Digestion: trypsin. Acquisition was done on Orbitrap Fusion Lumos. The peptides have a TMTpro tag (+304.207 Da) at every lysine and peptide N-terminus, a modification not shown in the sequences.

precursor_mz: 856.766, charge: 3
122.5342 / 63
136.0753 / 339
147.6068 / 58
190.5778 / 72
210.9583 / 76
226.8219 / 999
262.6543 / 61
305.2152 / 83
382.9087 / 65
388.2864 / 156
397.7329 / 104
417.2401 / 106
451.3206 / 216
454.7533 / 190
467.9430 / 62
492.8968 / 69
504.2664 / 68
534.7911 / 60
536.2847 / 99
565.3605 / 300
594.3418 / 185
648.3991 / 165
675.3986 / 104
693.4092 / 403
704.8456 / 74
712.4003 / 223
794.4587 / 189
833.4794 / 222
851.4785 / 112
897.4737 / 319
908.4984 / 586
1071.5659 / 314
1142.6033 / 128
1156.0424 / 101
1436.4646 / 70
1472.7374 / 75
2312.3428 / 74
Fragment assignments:
136.0753,immonium Y
305.2152,whole tag
451.3206,y1
565.3605,y2
594.3418,b3
648.3991,y3-CH4SO
675.3986,b4-H2O
693.4092,b4
704.8456,y10-H2O²⁺
712.4003,y3
794.4587,b5
833.4794,y5-CH4SO
851.4785,b6
897.4737,y5
908.4984,b7
1071.5659,b8
1142.6033,b9
Peptide: TSTVTGGYAQSDAQGQM[+15.9949]NK
Assignment confidence: confident
Modifications: oxidation on M17; Chemical formula: C94[13C]14H176N26[15N]4O39S; Bond coverage: 11 of 18; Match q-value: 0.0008; Neutral mass: 2567.276 Da; Specificity: one end was not made by the enzyme; Residues the ladder does not order: T1-T3, Q10-Q14, G15-Q16